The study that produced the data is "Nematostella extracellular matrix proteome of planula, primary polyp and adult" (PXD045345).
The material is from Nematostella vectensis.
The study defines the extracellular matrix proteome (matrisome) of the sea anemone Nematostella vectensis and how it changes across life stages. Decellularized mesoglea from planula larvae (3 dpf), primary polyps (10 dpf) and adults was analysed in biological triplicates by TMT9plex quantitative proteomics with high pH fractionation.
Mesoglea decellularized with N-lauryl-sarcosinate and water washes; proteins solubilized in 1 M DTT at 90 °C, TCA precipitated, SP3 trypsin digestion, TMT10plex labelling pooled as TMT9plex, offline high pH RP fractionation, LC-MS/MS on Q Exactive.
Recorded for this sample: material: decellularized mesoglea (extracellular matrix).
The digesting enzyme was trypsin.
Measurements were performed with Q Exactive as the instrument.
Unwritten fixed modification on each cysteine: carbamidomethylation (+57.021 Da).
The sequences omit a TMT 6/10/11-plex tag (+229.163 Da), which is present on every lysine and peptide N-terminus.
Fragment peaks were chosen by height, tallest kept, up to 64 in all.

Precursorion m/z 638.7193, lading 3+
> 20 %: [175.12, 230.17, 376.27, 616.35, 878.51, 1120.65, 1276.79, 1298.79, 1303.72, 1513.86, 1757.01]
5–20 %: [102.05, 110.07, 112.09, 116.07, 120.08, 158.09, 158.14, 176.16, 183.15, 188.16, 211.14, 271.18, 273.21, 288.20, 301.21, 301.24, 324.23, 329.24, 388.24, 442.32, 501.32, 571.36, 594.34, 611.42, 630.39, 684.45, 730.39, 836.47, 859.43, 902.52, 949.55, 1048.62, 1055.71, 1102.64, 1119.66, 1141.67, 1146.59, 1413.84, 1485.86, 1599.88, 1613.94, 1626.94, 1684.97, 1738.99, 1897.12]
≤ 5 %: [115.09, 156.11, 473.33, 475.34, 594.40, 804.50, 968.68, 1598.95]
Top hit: ASLDNESKPLLLR [99%]
Molecular formula: C79[13C]8H150N20[15N]2O25; Calculated mass: 1913.1352 Da; Precursor mass error: +0.5 ppm; Backbone bonds with an ion: 11 of 12; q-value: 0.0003; Protein match: Ubiquitin carboxyl-terminal hydrolase (NEMVEDRAFT_v1g207805, A7S704); Residues: 5-17; Protein's organism: Nematostella vectensis; Neutral mass: 1913.136 Da; Order taken from the database: P9-L10
Annotation:
m/z 102.05: immonium E
m/z 112.09: immonium R-NH3
m/z 158.09: y1-NH3
m/z 175.12: y1
m/z 230.17: whole tag
m/z 271.18: y2-NH3
m/z 273.21: a1
m/z 288.20: y2
m/z 301.21: b1
m/z 324.23: int PLL
m/z 388.24: b2
m/z 473.33: a3
m/z 501.32: b3
m/z 594.40: y5-NH3
m/z 611.42: y5
m/z 616.35: b4
m/z 730.39: b5
m/z 859.43: b6
m/z 968.68: y6
m/z 1055.71: y7
m/z 1298.79: y9
m/z 1303.72: b8
m/z 1485.86: a10
m/z 1513.86: b10
m/z 1598.95: a11
m/z 1613.94: y12
m/z 1626.94: b11